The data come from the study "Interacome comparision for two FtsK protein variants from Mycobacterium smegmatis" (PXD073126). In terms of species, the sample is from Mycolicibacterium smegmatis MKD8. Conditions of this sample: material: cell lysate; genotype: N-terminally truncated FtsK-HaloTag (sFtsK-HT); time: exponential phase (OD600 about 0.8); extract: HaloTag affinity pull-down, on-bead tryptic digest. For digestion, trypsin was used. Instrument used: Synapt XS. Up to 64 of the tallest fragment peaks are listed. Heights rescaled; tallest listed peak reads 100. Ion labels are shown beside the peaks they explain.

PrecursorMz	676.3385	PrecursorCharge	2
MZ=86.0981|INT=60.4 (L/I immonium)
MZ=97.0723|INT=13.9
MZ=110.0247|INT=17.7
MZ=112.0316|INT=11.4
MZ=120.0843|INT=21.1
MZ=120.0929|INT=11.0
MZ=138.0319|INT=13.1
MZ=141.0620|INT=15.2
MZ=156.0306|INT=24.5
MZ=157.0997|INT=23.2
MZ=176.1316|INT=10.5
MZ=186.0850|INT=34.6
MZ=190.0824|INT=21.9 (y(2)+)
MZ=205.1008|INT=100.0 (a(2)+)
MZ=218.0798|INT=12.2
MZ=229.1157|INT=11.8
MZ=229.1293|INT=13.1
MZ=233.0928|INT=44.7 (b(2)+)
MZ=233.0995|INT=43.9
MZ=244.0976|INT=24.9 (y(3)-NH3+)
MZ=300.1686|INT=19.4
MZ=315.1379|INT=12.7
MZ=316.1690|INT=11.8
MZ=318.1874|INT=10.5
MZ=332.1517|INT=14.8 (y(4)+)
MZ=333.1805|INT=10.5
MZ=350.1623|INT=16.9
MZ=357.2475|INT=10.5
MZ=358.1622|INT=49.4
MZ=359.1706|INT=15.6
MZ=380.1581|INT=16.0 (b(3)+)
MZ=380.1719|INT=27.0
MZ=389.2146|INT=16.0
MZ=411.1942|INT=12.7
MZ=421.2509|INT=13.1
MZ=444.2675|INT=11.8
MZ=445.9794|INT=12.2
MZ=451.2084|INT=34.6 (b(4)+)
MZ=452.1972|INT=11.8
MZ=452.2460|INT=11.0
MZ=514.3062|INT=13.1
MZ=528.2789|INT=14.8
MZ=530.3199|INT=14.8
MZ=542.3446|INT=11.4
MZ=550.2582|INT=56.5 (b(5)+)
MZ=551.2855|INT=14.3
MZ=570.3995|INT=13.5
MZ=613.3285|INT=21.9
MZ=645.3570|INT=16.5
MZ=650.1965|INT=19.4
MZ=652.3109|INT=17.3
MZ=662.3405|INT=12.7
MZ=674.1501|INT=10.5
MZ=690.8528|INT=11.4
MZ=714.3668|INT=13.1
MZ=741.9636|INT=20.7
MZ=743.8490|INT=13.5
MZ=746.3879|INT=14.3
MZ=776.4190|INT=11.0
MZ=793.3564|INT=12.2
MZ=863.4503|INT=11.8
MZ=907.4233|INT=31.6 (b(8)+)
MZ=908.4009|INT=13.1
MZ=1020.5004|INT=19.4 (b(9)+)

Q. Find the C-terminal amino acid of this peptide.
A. Glycine, written G.

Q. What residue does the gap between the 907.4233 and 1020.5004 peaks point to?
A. The gap comes to 113.0771. The residue that fits is leucine or isoleucine (L/I), residue mass 113.0841.

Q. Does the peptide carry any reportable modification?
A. Nope.

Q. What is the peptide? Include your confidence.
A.
1. TMFAVLEDIAANG: 0.98

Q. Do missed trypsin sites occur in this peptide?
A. Zero.